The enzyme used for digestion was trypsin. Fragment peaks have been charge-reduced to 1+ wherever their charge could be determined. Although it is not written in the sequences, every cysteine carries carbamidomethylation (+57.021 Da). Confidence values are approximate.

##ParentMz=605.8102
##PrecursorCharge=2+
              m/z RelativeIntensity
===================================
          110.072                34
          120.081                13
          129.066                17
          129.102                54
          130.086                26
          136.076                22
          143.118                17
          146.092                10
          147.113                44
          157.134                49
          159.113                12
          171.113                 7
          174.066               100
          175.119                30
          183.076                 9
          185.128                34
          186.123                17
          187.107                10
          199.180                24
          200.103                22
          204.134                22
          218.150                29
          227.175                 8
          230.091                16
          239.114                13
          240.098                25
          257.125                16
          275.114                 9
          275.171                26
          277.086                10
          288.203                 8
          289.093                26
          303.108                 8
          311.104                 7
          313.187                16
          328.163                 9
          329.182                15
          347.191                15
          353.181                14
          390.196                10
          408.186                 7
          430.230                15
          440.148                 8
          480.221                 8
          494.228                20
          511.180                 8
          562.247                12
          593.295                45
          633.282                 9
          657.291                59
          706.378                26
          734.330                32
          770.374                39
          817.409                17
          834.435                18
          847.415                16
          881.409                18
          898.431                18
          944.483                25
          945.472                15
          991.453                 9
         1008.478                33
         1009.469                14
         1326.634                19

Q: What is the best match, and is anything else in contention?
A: {"LAQQIYM[+15.9949]EAK": "99%"}

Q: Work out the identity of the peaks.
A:
129.10 → y1-H2O
130.09 → y1-NH3
136.08 → imm(Y)
147.11 → y1
157.13 → a2
185.13 → b2
218.15 → y2
313.19 → b3
328.16 → int AQQ
329.18 → y3-H2O
347.19 → y3
430.23 → y4-CH4SO
440.15 → int YM[+15.9949]E
494.23 → y4
593.30 → y5-CH4SO
657.29 → y5
706.38 → y6-CH4SO
770.37 → y6
834.44 → y7-CH4SO
881.41 → y7-NH3
898.43 → y7
1008.48 → y8-H2O
1009.47 → y8-NH3